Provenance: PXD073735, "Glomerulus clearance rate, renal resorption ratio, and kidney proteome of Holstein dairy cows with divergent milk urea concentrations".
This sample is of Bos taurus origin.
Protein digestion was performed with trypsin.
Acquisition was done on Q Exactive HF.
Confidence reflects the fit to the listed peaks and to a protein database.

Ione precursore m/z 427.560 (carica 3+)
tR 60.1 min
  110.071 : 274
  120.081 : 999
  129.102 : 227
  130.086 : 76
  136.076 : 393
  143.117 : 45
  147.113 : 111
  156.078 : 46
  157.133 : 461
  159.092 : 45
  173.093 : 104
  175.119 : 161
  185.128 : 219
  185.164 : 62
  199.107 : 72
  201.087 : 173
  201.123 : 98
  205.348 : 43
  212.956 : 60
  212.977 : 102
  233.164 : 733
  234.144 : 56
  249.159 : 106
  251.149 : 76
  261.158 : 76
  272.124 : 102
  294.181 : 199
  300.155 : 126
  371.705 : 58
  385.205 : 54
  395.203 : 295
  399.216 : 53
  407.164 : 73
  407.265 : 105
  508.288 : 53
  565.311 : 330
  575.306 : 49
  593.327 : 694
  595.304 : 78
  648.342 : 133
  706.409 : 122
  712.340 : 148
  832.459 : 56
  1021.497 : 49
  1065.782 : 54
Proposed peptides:
- ALAEALM(+15.99)GLGYR - 0.99
Theoretical neutral mass: 1279.6595 Da
Protein: Serine hydroxymethyltransferase, cytosolic (SHMT1, Q5E9P9)
Protein's organism: Bos taurus
Residues whose order the peaks leave open: A1-L2, A3-E4, A5-L6, G10-Y11
Matched peaks:
y1 175.12
y3 395.20
y4 508.29
y5 565.31
y6 712.34
b2 185.13
b4 385.21
y6-64 648.34
a2 157.13
internal AEA 272.12
imm(Y) 136.08